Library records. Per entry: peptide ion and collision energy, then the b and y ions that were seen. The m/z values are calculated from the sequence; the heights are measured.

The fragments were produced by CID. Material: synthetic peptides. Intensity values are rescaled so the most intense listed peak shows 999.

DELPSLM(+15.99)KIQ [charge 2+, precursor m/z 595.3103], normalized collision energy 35
pico 416.7335 intens. 999 [y7++]
pico 832.4597 intens. 989 [y7]
pico 1043.5442 intens. 470 [b9]
pico 473.2755 intens. 450 [y8++]
pico 245.0768 intens. 320 [b2]
pico 358.1609 intens. 220 [b3]
pico 522.2757 intens. 170 [b9++]
pico 535.2908 intens. 130 [y4]
pico 388.2554 intens. 60 [y3]
pico 537.7968 intens. 60 [y9++]
pico 655.3297 intens. 60 [b6]
pico 735.4069 intens. 60 [y6]
pico 802.3651 intens. 60 [b7]
pico 930.4601 intens. 60 [b8]
pico 648.3749 intens. 50 [y5]
pico 945.5438 intens. 50 [y8]
pico 465.7337 intens. 40 [b8++]
pico 542.2457 intens. 40 [b5]
pico 260.1605 intens. 30 [y2]
pico 455.2137 intens. 30 [b4]

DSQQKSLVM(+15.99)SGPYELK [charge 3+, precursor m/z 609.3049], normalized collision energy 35
pico 748.3949 intens. 999 [y13++]
pico 793.4091 intens. 929 [y7]
pico 470.7259 intens. 909 [y8++]
pico 940.4445 intens. 759 [y8]
pico 684.3656 intens. 689 [y12++]
pico 649.3555 intens. 519 [y5]
pico 706.3770 intens. 519 [y6]
pico 520.2601 intens. 470 [y9++]
pico 787.3945 intens. 460 [b7]
pico 812.4242 intens. 410 [y14++]
pico 886.4629 intens. 410 [b8]
pico 783.8589 intens. 290 [b14++]
pico 517.2527 intens. 280 [b9++]
pico 443.7351 intens. 270 [b8++]
pico 589.2795 intens. 230 [b11++]
pico 840.4009 intens. 210 [b15++]
pico 459.1834 intens. 170 [b4]
pico 552.3028 intens. 170 [y4]
pico 560.7688 intens. 170 [b10++]
pico 260.1969 intens. 130 [y2]
pico 587.2784 intens. 120 [b5]
pico 674.3104 intens. 90 [b6]
pico 325.1814 intens. 80 [y5++]
pico 397.2082 intens. 80 [y7++]
pico 576.8021 intens. 80 [y10++]
pico 394.2009 intens. 70 [b7++]
pico 719.3376 intens. 60 [b13++]
pico 1039.5128 intens. 60 [y9]
pico 331.1248 intens. 50 [b3]
pico 389.2395 intens. 50 [y3]
pico 620.3181 intens. 50 [y11++]
pico 203.0663 intens. 40 [b2]
pico 1033.4983 intens. 40 [b9]
pico 353.6921 intens. 30 [y6++]
pico 855.9402 intens. 30 [y15++]
pico 637.8059 intens. 20 [b12++]
pico 1177.5518 intens. 10 [b11]

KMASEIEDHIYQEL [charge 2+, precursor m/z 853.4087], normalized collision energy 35
pico 787.8614 intens. 999 [b13++]
pico 723.3401 intens. 579 [b12++]
pico 1154.5510 intens. 440 [b10]
pico 1317.6144 intens. 260 [b11]
pico 789.3811 intens. 130 [b7]
pico 904.4081 intens. 130 [b8]
pico 1041.4669 intens. 130 [b9]
pico 659.3108 intens. 100 [b11++]
pico 802.4094 intens. 90 [y6]
pico 660.3385 intens. 80 [b6]
pico 917.4363 intens. 80 [y7]
pico 1046.4789 intens. 80 [y8]
pico 1446.6747 intens. 80 [y12]
pico 552.2664 intens. 70 [y4]
pico 577.7792 intens. 70 [b10++]
pico 1159.5630 intens. 60 [y9]
pico 521.2371 intens. 50 [b9++]
pico 1375.6376 intens. 40 [y11]
pico 1445.6730 intens. 40 [b12]
pico 1577.7152 intens. 40 [y13]
pico 389.2031 intens. 30 [y3]
pico 547.2545 intens. 30 [b5]
pico 665.3505 intens. 20 [y5]
pico 1288.6056 intens. 20 [y10]